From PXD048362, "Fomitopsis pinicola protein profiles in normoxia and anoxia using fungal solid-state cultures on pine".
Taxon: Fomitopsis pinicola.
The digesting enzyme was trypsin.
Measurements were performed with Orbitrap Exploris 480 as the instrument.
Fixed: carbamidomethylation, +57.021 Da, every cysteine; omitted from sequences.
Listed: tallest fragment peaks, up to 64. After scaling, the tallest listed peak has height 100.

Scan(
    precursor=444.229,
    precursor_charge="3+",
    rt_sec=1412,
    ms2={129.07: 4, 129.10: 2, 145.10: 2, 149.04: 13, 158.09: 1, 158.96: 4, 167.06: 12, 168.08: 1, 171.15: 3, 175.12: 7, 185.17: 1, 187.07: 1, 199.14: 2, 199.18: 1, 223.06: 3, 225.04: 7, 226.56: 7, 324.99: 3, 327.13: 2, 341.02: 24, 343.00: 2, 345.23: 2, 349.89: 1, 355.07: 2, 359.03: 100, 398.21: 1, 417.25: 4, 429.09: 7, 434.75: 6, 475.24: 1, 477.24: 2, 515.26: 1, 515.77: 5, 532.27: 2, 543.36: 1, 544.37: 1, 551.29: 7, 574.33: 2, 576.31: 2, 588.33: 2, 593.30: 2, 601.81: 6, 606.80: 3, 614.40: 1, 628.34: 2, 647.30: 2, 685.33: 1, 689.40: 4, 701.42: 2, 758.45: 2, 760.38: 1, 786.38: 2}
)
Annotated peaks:
- 175.12: y1
- 417.25: y3
- 532.27: y4
- 647.30: y5
- 760.38: y6
- 515.77: y8^2
- 551.29: y9^2
- 601.81: y10^2
- 129.07: b2
- 158.09: y1-17
ID: GATANRLDDLER (probable)
Elemental formula: C53H91N19O21 | Theoretical neutral mass: 1329.6637 Da | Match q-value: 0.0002 | Residues the ladder does not order: G1-A2, N5-R6, L10-E11
Probably mixed in: QGSAVVGLR/2 at m/z 443.76, with y3 345.23, y5 543.36, y6 614.40, y8 758.45